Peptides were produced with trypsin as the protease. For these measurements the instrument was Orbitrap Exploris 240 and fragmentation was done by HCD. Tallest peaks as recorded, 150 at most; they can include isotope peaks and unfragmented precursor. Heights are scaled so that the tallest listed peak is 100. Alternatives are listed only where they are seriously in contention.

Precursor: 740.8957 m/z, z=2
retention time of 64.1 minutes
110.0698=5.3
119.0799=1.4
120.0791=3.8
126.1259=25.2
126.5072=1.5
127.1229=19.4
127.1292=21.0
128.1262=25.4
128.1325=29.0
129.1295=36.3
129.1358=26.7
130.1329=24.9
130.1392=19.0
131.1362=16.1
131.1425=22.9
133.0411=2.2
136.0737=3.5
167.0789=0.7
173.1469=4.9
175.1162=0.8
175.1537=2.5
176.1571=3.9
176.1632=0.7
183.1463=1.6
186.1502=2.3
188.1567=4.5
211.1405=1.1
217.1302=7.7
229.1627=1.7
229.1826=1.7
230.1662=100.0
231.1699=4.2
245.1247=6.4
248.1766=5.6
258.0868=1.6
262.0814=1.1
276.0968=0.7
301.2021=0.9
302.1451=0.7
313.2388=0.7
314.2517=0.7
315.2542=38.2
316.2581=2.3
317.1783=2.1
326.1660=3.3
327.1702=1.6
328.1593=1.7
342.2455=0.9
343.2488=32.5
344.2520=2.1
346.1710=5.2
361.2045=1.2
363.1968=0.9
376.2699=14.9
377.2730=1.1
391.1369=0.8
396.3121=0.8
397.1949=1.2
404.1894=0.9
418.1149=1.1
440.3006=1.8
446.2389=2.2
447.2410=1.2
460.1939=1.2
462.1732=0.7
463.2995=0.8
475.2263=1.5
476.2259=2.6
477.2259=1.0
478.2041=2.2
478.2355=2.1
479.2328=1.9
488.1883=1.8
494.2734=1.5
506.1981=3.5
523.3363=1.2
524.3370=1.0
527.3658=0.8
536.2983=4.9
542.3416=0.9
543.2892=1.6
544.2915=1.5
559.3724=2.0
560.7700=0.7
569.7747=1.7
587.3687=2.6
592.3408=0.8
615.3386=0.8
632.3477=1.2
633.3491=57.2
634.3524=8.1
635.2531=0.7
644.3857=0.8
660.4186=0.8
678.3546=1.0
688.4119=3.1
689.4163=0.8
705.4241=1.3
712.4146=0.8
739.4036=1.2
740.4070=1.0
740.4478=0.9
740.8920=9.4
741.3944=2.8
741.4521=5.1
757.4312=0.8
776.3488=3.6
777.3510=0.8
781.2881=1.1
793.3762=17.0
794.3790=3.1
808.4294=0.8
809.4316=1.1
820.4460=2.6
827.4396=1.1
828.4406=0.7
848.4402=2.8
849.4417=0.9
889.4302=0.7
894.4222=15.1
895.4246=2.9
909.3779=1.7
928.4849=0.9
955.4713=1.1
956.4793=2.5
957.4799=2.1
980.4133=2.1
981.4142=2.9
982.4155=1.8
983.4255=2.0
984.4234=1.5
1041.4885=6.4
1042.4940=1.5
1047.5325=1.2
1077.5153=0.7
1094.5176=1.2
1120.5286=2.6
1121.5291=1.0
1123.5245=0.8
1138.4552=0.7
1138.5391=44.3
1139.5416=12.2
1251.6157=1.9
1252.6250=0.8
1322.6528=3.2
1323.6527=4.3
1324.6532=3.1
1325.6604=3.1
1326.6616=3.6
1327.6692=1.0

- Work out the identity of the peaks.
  {"376.2699": "y1 +K(+229.16)", "536.2983": "y2 +C(+57.02)", "633.3491": "y3 +P", "793.3762": "y4 +C(+57.02)", "397.1949": "y4^2", "894.4222": "y5 +T", "1041.4885": "y6 +F", "1138.5391": "y7 +P", "569.7747": "y7^2", "343.2488": "b1 +(+229.16)-I", "440.3006": "b2 +P", "587.3687": "b3 +F", "688.4119": "b4 +T", "848.4402": "b5 +C(+57.02)", "615.3386": "y3-H2O", "776.3488": "y4-NH3", "1120.5286": "y7-H2O", "560.7700": "y7-H2O^2", "315.2542": "a1", "559.3724": "a3", "660.4186": "a4", "820.4460": "a5", "740.8920": "prec^2", "217.1302": "int PF-CO", "245.1247": "int PF", "258.0868": "int C(+57.02)P", "262.0814": "int TC(+57.02)", "328.1593": "int PFT-H2O", "346.1710": "int PFT", "418.1149": "int C(+57.02)PC(+57.02)", "506.1981": "int PFTC(+57.02)", "120.0791": "immonium F", "133.0411": "immonium C(cam)", "230.1662": "intact tag", "126.1259": "tag reporter", "127.1229": "tag reporter", "127.1292": "tag reporter", "128.1262": "tag reporter", "128.1325": "tag reporter", "129.1295": "tag reporter", "129.1358": "tag reporter", "130.1329": "tag reporter", "130.1392": "tag reporter", "131.1362": "tag reporter", "131.1425": "tag reporter", "231.1699": "intact tag 13C", "316.2581": "a1 13C", "344.2520": "b1 13C", "377.2730": "y1 13C", "634.3524": "y3 13C", "689.4163": "b4 13C", "741.3944": "prec^2 13C", "777.3510": "y4-NH3 13C", "794.3790": "y4 13C", "849.4417": "b5 13C", "895.4246": "y5 13C", "1042.4940": "y6 13C", "1121.5291": "y7-H2O 13C", "1139.5416": "y7 13C"}

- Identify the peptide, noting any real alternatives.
  #1 (+229.16)-IPFTC(+57.02)PC(+57.02)K(+229.16) [0.99]

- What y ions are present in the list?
  y1, y2, y3, y4, y5, y6 and y7.